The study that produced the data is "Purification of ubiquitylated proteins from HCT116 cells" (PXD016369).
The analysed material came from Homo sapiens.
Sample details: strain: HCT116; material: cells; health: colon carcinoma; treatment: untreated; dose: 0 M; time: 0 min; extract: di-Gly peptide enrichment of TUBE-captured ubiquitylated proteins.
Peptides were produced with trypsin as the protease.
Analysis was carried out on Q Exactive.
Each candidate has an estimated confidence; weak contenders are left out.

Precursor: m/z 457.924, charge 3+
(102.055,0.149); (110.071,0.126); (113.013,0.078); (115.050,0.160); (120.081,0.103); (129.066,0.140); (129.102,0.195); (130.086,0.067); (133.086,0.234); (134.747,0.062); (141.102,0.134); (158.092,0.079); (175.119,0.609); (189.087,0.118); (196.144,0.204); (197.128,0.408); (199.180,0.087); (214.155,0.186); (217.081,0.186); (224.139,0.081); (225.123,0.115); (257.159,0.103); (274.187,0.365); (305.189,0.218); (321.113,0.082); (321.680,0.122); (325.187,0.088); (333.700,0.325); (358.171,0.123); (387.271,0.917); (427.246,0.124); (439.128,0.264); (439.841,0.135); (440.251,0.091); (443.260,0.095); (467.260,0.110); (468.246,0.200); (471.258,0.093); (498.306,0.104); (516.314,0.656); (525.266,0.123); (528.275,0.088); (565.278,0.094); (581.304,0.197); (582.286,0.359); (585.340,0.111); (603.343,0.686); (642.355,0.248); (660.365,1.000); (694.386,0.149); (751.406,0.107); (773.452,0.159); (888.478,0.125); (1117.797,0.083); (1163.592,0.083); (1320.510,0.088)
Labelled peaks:
175.119,y1 +R
274.187,y2 +V
387.271,y3 +L
516.314,y4 +E
603.343,y5 +S
660.365,y6 +G
773.452,y7 +L
888.478,y8 +D
158.092,y1-NH3
257.159,y2-NH3
498.306,y4-H2O
585.340,y5-H2O
642.355,y6-H2O
321.680,y6-H2O++
224.139,b2-H2O
225.123,b2-NH3
467.260,b3-NH3
581.304,b4-H2O
582.286,b4-NH3
694.386,b5-H2O
751.406,b6-H2O
214.155,a2
189.087,internal SE-CO
217.081,internal SE
358.171,internal K[+114.0429]D
471.258,internal IK[+114.0429]D
528.275,internal K[+114.0429]DLG
102.055,E immonium
Candidate: QIK[+114.0429]DLGSELVR [0.99]
Backbone bonds with an ion: 8 of 10 | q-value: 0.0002 | Source protein: Hepatocyte growth factor receptor (MET, P08581) | Position in protein: 960-970 | Species: Homo sapiens | Order not shown by the fragments: Q1-K3